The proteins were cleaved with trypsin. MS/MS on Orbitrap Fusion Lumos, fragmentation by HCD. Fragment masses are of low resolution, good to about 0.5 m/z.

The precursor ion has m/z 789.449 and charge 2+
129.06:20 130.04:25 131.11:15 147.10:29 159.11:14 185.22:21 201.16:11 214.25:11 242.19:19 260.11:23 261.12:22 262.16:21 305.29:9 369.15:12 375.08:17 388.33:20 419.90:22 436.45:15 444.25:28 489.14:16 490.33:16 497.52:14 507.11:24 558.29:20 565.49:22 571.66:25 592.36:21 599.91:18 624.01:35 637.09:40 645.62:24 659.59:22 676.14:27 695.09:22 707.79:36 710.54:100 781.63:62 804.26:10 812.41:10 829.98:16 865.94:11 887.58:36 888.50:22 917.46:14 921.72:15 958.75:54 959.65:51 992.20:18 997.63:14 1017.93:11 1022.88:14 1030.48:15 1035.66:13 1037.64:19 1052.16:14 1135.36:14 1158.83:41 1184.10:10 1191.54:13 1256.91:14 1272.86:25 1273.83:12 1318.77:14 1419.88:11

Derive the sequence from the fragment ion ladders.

With a charge of 2+, the precursor at m/z 789.449 amounts to 1576.883 Da as a neutral molecule.

y series read C-terminus first; origin at water plus a proton (19.018):
y1 147.10: +128.08 = K/Q
y2 260.11: +113.01 = L/I
y3 388.33: +128.22 = K/Q
y5 645.62: +257.29 = a gap that may be A + W, or E + K/Q, or R + T (this step gives no order)
y7 887.58: +241.96 = a gap that may be E + L/I, or K/Q + N (this step gives no order)
y8 958.75: +71.17 = A
y10 1158.83: +200.08 = a gap that may be A + E, or C + P, or L/I + S, or T + V (this step gives no order)
y11 1272.86: +114.03 = N
y12 1419.88: +147.02 = F
The gap from the last y ion to the whole peptide (MH+) is 158.01, which corresponds to a gap that may be A + S, or G + T (this step gives no order)

The b series goes from the N-terminus, and its starting value is a proton (1.007):
b2 159.11: +158.10 = a gap that may be A + S, or G + T (this step gives no order)
b(n) 507.11: +348.00 = an unread stretch
b(n) 804.26: +297.15 = an unread stretch
b(n) 1318.77: +514.51 = an unread stretch
Gap from the last b ion to MH+ - H2O: 241.11 = a gap that may be K/Q + L/I (this step gives no order)

Between the cleavages of b 507.11 and y 1158.83, by the precursor mass: 87.04 = S
Between the cleavages of b 507.11 and y 958.75, by the precursor mass: 113.04 = L/I
Between the cleavages of b 804.26 and y 887.58, by the precursor mass: 112.94 = L/I
Between the cleavages of b 804.26 and y 645.62, by the precursor mass: 129.02 = E

Reading, N- to C-terminus: <158.10>FNSLALE<257.29>(K/Q)L(K/Q) (unresolved stretches are given as masses). Leu and Ile weigh the same, so both are written L.

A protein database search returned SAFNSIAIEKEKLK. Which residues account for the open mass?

- SA: calculated 158.069, observed 158.10
- KE: calculated 257.138, observed 257.29
The peptide's calculated mass is 1576.882 Da.

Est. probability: 99%
Matched peaks:
y1-H2O: 129.06
y1-NH3: 130.04
y1: 147.10
b2: 159.11
y2-H2O: 242.19
y2: 260.11
y3: 388.33
y7(2+): 444.25
b5-H2O: 489.14
b5-NH3: 490.33
b5: 507.11
a6: 592.36
y11(2+): 637.09
y5: 645.62
y12(2+): 710.54
b8: 804.26
y7: 887.58
y7 iso1: 888.50
y8: 958.75
y10: 1158.83
y11: 1272.86
y11 iso1: 1273.83
b12: 1318.77
y12: 1419.88